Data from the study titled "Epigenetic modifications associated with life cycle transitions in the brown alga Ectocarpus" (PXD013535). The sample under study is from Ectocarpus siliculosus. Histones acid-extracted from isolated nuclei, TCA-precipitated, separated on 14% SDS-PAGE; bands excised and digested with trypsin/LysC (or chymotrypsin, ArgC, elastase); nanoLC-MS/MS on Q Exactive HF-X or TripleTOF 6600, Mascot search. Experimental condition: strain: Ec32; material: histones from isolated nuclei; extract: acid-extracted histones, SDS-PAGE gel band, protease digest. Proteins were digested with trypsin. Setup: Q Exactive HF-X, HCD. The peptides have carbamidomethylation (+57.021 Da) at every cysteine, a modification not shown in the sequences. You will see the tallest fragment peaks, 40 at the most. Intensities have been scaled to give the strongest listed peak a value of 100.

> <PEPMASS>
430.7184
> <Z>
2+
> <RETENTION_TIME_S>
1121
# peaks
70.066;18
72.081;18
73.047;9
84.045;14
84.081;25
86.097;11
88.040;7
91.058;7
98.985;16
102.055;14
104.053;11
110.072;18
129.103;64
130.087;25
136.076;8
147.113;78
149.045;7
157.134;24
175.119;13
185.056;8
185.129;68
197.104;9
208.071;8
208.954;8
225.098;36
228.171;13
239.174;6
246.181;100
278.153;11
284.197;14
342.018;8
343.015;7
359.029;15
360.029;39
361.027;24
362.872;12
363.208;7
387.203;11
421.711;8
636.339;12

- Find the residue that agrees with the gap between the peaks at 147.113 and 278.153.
  They sit 131.040 apart, and that matches methionine (M) (residue mass 131.040).

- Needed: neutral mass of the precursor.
  Multiplying (m/z − 1.00728) by 2 gives a neutral mass of 859.422 Da.

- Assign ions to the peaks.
  147.11 -> y1 +K, 278.15 -> y2 +M, 636.34 -> y6, 387.20 -> y7^2 +H, 225.10 -> b2 +SH, 129.10 -> y1-H2O, 130.09 -> y1-NH3, 197.10 -> a2, 421.71 -> p-H2O^2, 72.08 -> imm. V, 84.08 -> imm. K-NH3, 104.05 -> imm. M, 110.07 -> imm. H

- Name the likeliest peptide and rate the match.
  SHSVTAMK, 0.99

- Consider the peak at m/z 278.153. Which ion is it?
  The peak at m/z 278.153 is assigned to y2, which represents the last 2 residues (MK), charge 1+.

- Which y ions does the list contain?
  y1, y2, y6 and y7.

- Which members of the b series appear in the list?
  b2.

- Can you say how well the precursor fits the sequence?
  We calculate m/z 430.7184, so the error is +0.1 ppm.